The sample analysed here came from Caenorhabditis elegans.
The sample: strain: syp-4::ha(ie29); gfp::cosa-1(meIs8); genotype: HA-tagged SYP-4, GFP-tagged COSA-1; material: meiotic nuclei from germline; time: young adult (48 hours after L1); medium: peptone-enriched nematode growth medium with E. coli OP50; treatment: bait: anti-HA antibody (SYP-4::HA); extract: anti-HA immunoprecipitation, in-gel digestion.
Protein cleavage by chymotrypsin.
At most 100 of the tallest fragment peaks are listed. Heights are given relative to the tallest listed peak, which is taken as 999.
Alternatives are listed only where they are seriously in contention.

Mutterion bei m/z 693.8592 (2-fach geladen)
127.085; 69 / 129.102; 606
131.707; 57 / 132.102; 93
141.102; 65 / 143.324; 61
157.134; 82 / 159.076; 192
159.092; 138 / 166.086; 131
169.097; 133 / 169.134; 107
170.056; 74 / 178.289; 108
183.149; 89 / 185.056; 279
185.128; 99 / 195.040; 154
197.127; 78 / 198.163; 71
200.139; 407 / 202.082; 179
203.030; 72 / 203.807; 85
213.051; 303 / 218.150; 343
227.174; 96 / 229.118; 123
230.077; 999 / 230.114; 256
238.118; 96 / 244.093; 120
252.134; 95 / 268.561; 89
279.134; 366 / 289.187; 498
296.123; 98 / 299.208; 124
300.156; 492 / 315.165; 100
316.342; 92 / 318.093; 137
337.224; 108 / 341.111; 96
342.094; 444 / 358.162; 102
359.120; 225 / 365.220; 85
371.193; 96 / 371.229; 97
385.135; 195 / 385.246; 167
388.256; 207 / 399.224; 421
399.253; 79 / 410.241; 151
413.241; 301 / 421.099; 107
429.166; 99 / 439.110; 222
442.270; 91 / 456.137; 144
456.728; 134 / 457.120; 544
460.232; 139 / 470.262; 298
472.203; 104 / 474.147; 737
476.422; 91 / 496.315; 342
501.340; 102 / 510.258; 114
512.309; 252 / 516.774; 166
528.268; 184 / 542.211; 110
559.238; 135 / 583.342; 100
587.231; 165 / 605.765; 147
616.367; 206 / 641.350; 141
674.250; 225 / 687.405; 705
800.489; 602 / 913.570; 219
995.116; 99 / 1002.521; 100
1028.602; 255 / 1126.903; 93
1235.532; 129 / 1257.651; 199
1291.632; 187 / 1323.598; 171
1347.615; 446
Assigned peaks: y2 +KA at 218.150 | y3 +A at 289.187 | y4 +V at 388.256 | y5 +L at 501.340 | y6 +D at 616.367 | y7 +A at 687.405 | y8 +I at 800.489 | y9 +I at 913.570 | y10 +D at 1028.602 | b2 +DN at 230.077 | b3 +E at 359.120 | b4 +D at 474.147 | b5 +I at 587.231 | y2-H2O at 200.139 | y4-NH3 at 371.229 | b2-NH3 at 213.051 | b3-H2O at 341.111 | b3-NH3 at 342.094 | b4-H2O at 456.137 | b4-NH3 at 457.120 | a2 at 202.082 | a5 at 559.238 | VAK internal at 299.208 | IAD internal at 300.156 | EDI internal at 358.162 | ADLV internal at 399.224 | DIIA internal at 413.241 | NEDI internal at 472.203
What it could be:
  DNEDIIADLVAKA [confident]
Error: +0.0 ppm; Backbone bonds with an ion: 10 of 12; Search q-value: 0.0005; Observed mass: 1385.704 Da; Peptide ends: one end was not made by the enzyme; Stretches of unproven order: D1-N2, K12-A13